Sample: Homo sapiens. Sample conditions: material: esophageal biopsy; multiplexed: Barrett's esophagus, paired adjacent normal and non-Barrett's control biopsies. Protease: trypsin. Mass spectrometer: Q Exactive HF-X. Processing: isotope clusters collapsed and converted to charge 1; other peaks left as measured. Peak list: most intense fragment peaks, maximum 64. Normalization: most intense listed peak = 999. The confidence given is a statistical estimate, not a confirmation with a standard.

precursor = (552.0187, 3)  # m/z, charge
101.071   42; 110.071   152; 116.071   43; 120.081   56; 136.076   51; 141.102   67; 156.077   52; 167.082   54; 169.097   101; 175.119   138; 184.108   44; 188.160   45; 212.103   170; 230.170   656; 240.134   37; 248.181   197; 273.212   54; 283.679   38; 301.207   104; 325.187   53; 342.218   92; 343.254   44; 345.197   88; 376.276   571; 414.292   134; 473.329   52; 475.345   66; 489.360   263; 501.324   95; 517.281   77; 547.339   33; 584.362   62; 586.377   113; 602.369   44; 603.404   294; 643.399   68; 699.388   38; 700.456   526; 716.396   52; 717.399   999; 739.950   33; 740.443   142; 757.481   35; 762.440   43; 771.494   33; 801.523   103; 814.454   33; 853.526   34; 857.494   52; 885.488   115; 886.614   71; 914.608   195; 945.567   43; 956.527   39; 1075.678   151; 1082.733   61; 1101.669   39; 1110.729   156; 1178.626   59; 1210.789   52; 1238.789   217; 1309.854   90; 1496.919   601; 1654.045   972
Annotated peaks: 175.119 (y1 +R); 740.443 (y6); 853.526 (y7 +L); 1210.789 (y8 +K[+229.1629]); 1309.854 (y9 +V); 345.197 (b1 +[+229.1629]-D); 801.523 (b3 +VK[+229.1629]); 914.608 (b4 +L); 1110.729 (b6 +PV); 1238.789 (b7 +Q); 886.614 (a4); 1082.733 (a6); 1654.045 (prec); 101.071 (imm(Q)); 230.170 (whole tag)
First choice: [+229.1629]-DVK[+229.1629]LPVQLQR (confidence 90%)
PTMs: a TMT 6/10/11-plex tag on the N-terminus and a TMT 6/10/11-plex tag on K3
Chemical formula: C69[13C]8H134N18[15N]2O19
Share of listed intensity explained: 33%
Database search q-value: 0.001
Precursor neutral mass: 1653.034 Da
Order taken from the database: P5-V6, L8-Q9